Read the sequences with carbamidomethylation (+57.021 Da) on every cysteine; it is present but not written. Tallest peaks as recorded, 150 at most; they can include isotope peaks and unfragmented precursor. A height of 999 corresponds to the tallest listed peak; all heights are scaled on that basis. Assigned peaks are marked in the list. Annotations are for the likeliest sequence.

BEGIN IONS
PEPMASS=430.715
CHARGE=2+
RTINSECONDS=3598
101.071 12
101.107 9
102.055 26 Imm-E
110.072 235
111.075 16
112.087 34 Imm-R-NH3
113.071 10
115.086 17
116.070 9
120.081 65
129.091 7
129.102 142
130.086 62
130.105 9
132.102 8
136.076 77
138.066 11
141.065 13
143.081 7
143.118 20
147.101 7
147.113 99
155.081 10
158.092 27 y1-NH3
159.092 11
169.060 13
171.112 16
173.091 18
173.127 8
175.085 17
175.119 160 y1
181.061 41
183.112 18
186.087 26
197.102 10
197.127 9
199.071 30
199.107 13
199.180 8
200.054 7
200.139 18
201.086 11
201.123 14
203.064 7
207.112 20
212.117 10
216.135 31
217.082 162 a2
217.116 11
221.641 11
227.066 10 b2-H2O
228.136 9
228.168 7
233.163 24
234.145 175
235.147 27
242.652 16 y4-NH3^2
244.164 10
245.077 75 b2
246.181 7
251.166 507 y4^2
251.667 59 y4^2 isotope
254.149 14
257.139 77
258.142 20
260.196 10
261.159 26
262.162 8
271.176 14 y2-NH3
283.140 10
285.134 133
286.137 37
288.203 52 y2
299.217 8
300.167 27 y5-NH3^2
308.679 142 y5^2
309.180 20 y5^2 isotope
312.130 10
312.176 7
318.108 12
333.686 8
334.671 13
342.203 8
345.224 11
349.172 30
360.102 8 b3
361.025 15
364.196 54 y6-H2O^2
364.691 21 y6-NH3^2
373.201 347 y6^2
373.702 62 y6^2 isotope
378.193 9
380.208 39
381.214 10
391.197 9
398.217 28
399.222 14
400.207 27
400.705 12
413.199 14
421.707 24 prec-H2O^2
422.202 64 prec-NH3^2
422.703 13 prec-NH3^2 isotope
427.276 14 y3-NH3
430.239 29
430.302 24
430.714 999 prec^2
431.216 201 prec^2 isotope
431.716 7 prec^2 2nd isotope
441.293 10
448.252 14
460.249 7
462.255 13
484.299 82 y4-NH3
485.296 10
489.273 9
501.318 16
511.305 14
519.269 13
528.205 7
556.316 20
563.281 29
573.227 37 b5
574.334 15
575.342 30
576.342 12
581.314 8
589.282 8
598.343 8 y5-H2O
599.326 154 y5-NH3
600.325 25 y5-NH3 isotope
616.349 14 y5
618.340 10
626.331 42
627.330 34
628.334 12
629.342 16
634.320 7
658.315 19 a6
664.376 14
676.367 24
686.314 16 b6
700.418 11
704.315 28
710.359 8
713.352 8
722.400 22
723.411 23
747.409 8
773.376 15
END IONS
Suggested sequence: DEDGRLR
Match probability: 98%
Other contenders: none found
Mods: none; Chemical formula: C33H57N13O14; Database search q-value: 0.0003; Precursor neutral mass: 859.415 Da; Residues the ladder does not order: G4-R5
Probably mixed in: HFLLDSK (2+, m/z 430.24): 147.113 [y1], 234.145 [y2], 285.134 [b2], 349.172 [y3], 398.217 [b3], 462.255 [y4], 511.305 [b4], 575.342 [y5], 626.331 [b5]

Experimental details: The sample under study is from Mus musculus. The sample: genotype: wild type; material: intestine; extract: integral membrane fraction (carbonate-extracted); time: adult. Digested with trypsin.